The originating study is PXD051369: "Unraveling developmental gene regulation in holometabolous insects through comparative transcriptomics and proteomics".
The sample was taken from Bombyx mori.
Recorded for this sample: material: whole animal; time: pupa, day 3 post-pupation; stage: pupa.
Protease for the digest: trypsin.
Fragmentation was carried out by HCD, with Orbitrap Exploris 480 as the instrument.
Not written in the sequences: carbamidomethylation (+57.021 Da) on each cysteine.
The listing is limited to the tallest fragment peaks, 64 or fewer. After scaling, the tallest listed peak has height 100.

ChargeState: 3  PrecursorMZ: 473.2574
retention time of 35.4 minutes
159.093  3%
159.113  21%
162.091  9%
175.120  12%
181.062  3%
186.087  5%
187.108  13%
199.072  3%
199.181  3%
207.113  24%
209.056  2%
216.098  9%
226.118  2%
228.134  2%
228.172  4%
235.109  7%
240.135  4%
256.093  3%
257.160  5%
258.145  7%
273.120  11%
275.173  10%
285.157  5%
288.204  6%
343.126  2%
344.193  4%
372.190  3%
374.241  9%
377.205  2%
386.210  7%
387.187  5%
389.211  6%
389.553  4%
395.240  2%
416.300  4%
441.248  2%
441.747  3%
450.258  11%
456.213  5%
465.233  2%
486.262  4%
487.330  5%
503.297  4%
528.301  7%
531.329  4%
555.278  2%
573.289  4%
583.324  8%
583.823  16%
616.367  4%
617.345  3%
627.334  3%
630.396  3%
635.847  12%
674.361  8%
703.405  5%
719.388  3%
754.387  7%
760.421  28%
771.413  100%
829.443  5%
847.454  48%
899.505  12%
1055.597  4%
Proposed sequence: FSQGVKPGNNTIR (firm)
Modified residues: none | Chemical formula: C61H100N20O19 | Precursor error: +2.1 ppm | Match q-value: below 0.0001 | Neutral mass: 1416.750 Da | Order taken from the database: G4-V5, G8-N9, N10-T11
Annotation: y1 = 175.120 | y2 = 288.204 | y4 = 503.297 | y6 = 674.361 | y7 = 771.413 | y7²⁺ = 386.210 | y8 = 899.505 | y8²⁺ = 450.258 | y10 = 1055.597 | y10²⁺ = 528.301 | y12²⁺ = 635.847 | b2 = 235.109 | y7-NH3 = 754.387 | y7-H2O²⁺ = 377.205 | y8-H2O²⁺ = 441.248 | y8-NH3²⁺ = 441.747 | y11-H2O²⁺ = 583.324 | y11-NH3²⁺ = 583.823 | y12-NH3²⁺ = 627.334 | a2 = 207.113 | QG internal = 186.087 | SQ internal = 216.098 | VK internal = 228.172 | SQG internal = 273.120 | QGV internal = 285.157 | SQGV internal = 372.190